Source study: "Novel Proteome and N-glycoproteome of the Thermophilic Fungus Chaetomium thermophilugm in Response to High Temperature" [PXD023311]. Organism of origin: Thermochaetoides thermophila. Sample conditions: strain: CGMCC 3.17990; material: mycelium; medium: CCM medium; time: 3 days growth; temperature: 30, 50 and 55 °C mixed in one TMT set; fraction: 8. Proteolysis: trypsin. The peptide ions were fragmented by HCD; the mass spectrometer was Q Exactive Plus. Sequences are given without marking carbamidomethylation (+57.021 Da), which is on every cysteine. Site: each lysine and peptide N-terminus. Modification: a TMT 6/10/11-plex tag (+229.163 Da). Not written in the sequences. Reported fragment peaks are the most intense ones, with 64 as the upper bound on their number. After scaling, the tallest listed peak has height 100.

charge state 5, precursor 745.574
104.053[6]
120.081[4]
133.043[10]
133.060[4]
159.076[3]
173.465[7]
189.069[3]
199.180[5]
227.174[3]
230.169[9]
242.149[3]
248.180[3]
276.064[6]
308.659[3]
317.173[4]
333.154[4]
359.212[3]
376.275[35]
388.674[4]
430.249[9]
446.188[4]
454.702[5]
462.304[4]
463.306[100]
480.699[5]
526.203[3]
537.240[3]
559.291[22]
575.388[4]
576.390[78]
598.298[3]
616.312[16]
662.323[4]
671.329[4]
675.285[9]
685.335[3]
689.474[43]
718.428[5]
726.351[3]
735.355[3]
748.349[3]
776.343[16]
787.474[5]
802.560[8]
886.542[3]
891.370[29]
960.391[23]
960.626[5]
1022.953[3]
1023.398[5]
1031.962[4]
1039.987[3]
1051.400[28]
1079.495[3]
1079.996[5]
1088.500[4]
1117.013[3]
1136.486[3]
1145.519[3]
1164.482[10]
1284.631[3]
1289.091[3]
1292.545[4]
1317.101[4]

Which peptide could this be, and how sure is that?
* EAEGCDCLQGFQITHSLGGGTGAGMGTLLISK	0.99

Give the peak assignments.
376.275 -> y1 | 463.306 -> y2 | 576.390 -> y3 | 689.474 -> y4 | 802.560 -> y5 | 960.626 -> y7 | 359.212 -> b1 | 430.249 -> b2 | 559.291 -> b3 | 616.312 -> b4 | 776.343 -> b5 | 891.370 -> b6 | 1051.400 -> b7 | 1164.482 -> b8 | 1292.545 -> b9 | 1031.962 -> b16²⁺ | 1088.500 -> b17²⁺ | 1117.013 -> b18²⁺ | 1145.519 -> b19²⁺ | 1317.101 -> b24²⁺ | 598.298 -> b4-H2O | 1022.953 -> b16-H2O²⁺ | 1079.495 -> b17-H2O²⁺ | 1079.996 -> b17-NH3²⁺ | 748.349 -> a5 | 1023.398 -> a7 | 1136.486 -> a8 | 159.076 -> int GT | 189.069 -> int GM | 199.180 -> int LL-CO | 227.174 -> int LL | 242.149 -> int LQ | 276.064 -> int CD | 333.154 -> int QGF | 104.053 -> immonium M | 120.081 -> immonium F | 133.043 -> immonium C(cam) | 230.169 -> cleaved tag

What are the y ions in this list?
y1, y2, y3, y4, y5 and y7.

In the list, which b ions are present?
b1, b2, b3, b4, b5, b6, b7, b8, b9, b16, b17, b18, b19 and b24.

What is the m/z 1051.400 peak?
Ion: b7. m/z: 1051.400. Corresponds to the first 7 residues (EAEGCDC), charge 1+.

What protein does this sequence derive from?
Tubulin beta chain (CTHT_0041050, G0SA54, Chaetomium thermophilum), residues 123 to 154.